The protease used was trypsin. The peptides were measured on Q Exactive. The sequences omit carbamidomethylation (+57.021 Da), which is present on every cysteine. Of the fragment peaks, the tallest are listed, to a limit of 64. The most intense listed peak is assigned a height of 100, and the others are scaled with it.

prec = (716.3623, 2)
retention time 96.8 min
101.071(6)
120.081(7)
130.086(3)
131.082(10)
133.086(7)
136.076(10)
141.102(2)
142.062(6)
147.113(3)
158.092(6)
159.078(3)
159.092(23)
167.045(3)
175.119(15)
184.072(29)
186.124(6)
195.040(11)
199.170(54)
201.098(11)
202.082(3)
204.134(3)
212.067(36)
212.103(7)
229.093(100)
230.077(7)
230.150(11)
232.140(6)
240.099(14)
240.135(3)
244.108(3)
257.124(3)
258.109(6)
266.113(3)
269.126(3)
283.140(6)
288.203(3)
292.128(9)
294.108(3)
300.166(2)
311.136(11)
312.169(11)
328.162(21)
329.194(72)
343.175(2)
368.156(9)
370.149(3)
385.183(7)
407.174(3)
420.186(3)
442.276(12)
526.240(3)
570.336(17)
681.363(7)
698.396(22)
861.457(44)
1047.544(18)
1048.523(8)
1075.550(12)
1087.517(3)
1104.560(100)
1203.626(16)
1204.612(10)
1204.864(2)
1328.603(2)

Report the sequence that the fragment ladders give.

In neutral form, the 2+ precursor at m/z 716.3623 has a mass of 1430.710 Da.

y-ion series, C-terminus onward, starting at 19.018 (water plus a proton):
y1 175.119: +156.101 = R
y2 232.140: +57.021 = G
y3 329.194: +97.054 = P
y4 442.276: +113.082 = L/I
y5 570.336: +128.060 = Q
y6 698.396: +128.060 = Q
y7 861.457: +163.061 = Y
y8 1047.544: +186.087 = W
y9 1104.560: +57.016 = G
y10 1203.626: +99.066 = V
From the final y ion to the full peptide (MH+): 228.09 = perhaps D + L/I, or E + V, or M + P, or N + N (order unknown)

b series, read from the N-terminus, starting from a proton (1.007):
b2 229.093: +228.086 = perhaps M + P, or N + N (order unknown)
b3 328.162: +99.069 = V
b4 385.183: +57.021 = G

What the steps support is [228.086 Da]VGWYQQLPGR; they leave the rest open. Each L may be isoleucine.

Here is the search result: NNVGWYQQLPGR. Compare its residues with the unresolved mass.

- NN: calculated 228.086, observed 228.086
The peptide's calculated mass is 1430.705 Da.

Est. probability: 0.99
Fragment ions:
175.119 y1
232.140 y2
329.194 y3
442.276 y4
570.336 y5
698.396 y6
861.457 y7
1047.544 y8
1104.560 y9
1203.626 y10
229.093 b2
328.162 b3
385.183 b4
158.092 y1-NH3
312.169 y3-NH3
681.363 y6-NH3
212.067 b2-NH3
311.136 b3-NH3
368.156 b4-NH3
201.098 a2
300.166 a3
244.108 internal-GW
257.124 internal-QQ
292.128 internal-YQ
343.175 internal-VGW
407.174 internal-GWY
420.186 internal-YQQ
101.071 immonium Q
136.076 immonium Y
159.092 immonium W